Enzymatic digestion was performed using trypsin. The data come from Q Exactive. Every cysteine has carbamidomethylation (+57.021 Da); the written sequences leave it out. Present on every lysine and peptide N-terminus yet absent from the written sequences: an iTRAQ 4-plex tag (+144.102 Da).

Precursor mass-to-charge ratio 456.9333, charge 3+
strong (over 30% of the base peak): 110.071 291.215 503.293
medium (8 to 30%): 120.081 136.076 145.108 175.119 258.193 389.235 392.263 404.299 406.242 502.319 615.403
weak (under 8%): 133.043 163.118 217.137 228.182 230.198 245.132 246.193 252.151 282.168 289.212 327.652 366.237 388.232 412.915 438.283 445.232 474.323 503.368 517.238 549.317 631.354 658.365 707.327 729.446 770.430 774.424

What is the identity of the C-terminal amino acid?
Lysine, i.e. K.

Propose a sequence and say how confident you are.
IMLLNHPDK
Posterior probability: 95%

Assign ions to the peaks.
110.07  H immonium
145.11  intact tag
217.14  internal-ML-CO
230.20  a1
245.13  internal-ML
252.15  y3++
258.19  b1
291.22  y1
388.23  y2-H2O
389.24  b2
406.24  y2
474.32  a3
502.32  b3
503.29  y3
615.40  b4
729.45  b5

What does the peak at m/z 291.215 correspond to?
Peak m/z 291.215 -> y1: the last residue (K), charge 1+.

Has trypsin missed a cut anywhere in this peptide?
None.

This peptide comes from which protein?
Mitochondrial import inner membrane translocase subunit TIM14 (Dnajc19, Q9CQV7), residues 85 to 93; the same sequence is also encoded elsewhere (other genes: 1).